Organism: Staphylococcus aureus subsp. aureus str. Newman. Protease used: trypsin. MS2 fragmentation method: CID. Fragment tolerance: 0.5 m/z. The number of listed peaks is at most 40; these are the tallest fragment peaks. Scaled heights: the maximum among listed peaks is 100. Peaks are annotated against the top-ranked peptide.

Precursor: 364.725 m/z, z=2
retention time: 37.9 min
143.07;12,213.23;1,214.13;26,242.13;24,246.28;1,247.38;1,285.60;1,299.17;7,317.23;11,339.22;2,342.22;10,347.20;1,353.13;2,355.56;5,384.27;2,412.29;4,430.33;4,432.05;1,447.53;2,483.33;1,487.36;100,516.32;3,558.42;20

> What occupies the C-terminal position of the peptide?
Arginine, i.e. R.

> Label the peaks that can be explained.
- 487.36: y5
- 214.13: a2
- 242.13: b2
- 558.42: y6
- 143.07: a1
- 317.23: y3
- 412.29: b4
- 430.33: y4
- 384.27: a4
- 483.33: b5

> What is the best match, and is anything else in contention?
(+57.02)-IAGIAAR, probable

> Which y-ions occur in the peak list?
y3, y4, y5 and y6.

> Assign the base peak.
Peak m/z 487.36 -> y5: the last 5 residues (GIAAR), charge 1+.

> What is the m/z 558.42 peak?
The ion at m/z 558.42 is y6, corresponding to the last 6 residues (AGIAAR), charge 1+.

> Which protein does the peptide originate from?
Alkaline shock protein 23 (asp23, P0A0P8), residues 52 to 58 (other genes whose proteins hold it: 4).